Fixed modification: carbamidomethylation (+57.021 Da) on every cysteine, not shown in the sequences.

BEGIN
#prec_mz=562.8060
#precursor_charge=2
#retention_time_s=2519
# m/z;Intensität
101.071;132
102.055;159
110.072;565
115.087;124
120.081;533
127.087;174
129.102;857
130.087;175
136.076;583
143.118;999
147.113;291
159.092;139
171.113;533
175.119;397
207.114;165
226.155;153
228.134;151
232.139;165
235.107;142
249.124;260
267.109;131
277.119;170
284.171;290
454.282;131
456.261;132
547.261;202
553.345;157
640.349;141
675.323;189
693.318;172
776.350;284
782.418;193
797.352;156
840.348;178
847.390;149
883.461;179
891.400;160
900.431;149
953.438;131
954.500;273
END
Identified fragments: 143.118 a(2); 129.102 y(1)-H2O; 110.072 imm H; 171.113 b(2); 147.113 y(1); 284.171 y(2); 954.500 y(9); 782.418 y(7); 883.461 y(8); 130.087 y(1)-NH3; 553.345 y(5); 454.282 y(4)
ID: GIATNDVGIHK
Confidence: 99%
Alternatives: none close
Modifications: none
Calculated mass: 1123.5986 Da
Precursor mass error: -1.0 ppm
Matched intensity: 45%
Bonds covered: 7 of 10

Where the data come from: Source organism: Dreissena rostriformis bugensis. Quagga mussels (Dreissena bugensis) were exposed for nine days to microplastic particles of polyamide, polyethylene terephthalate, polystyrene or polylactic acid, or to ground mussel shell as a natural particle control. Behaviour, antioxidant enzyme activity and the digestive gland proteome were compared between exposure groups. Digestive gland lysed in urea/thiourea/CHAPS buffer, sonicated, reduced, alkylated and trypsin-digested in solution; nano-LC on PepMap C18 (50 cm) with 170 min gradient; Q Exactive HF-X data-dependent acquisition, top 15. Sample details: material: digestive gland. Digestion: trypsin. Source instrument: Q Exactive HF-X.